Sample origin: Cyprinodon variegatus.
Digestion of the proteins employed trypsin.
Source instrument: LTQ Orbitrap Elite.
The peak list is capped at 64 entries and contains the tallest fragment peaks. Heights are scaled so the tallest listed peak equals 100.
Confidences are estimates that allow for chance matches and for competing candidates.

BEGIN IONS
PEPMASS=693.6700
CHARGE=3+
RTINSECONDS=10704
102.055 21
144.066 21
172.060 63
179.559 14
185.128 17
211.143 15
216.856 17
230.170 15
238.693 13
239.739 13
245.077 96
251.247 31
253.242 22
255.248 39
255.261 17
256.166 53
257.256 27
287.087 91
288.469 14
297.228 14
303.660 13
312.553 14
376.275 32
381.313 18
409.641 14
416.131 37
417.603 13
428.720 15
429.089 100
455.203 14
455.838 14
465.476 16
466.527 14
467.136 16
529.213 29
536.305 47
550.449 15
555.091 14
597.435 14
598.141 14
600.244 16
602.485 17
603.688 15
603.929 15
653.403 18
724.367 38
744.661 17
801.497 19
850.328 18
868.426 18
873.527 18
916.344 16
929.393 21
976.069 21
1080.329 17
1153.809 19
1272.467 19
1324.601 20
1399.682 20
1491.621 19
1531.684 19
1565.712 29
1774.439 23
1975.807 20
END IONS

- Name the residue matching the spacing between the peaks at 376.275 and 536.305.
  Observed difference: 160.030. Matching residue: cysteine (C) with carbamidomethylation. Residue mass: 160.031.

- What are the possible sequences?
  #1 [Acetyl]-EDEIAALVVDNGSGMC[Carbamidomethyl]K[TMT6plex] - 99%

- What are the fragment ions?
  y1 +K[TMT6plex] (376.275), y2 +C[Carbamidomethyl] (536.305), y4 +GM (724.367), y6 +GS (868.426), b1 +[Acetyl]-E (172.060), b2 +D (287.087), b3 +E (416.131), b4 +I (529.213), b5 +A (600.244), a1 (144.066), internal IAA (256.166), imm(E) (102.055), cleaved tag (230.170)

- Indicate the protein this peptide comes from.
  Actin, cytoplasmic 2 (A0A3Q2FYD4), residues 2 to 18; it is shared, with other genes numbering 2.

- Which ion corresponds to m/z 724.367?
  Peak m/z 724.367 -> y4: the last 4 residues (GMCK), charge 1+.

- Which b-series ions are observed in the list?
  b1, b2, b3, b4 and b5.